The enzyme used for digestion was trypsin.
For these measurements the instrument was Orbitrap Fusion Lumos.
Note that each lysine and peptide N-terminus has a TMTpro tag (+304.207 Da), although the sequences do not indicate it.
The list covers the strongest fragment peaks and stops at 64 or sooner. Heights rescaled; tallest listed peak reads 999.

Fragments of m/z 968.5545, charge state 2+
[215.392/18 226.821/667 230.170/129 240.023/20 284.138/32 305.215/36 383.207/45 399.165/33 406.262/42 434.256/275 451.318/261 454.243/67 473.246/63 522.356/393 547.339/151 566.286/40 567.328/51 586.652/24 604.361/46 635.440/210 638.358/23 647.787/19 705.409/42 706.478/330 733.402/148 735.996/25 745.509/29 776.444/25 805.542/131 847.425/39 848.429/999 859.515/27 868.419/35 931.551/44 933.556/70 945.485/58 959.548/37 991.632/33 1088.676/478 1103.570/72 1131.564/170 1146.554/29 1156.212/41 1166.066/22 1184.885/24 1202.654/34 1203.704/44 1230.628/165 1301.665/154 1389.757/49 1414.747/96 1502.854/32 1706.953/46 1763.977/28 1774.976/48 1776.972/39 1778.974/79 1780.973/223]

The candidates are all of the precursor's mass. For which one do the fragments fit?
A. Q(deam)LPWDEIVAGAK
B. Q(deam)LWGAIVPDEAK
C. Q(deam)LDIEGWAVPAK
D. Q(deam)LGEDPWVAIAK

D, that is, Q(deam)LGEDPWVAIAK.

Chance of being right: 0.99
Assignments: 848.43 b5, 1088.68 y7, 522.36 y2, 706.48 y4, 434.26 b1, 451.32 y1, 635.44 y3, 1131.56 b7, 1230.63 b8, 1301.67 b9, 547.34 b2, 733.40 b4, 805.54 y5, 1414.75 b10, 1103.57 a7, 454.24 internal PWVA, 945.49 b6, 567.33 internal PWVAI, 1389.76 y10, 604.36 b3, 383.21 internal PWV, 1203.70 y8, 705.41 a4, 406.26 a1, 959.55 p-H2O^2, 305.22 intact tag, 399.17 internal DPW, 991.63 y6, 1502.85 y11, 284.14 internal PW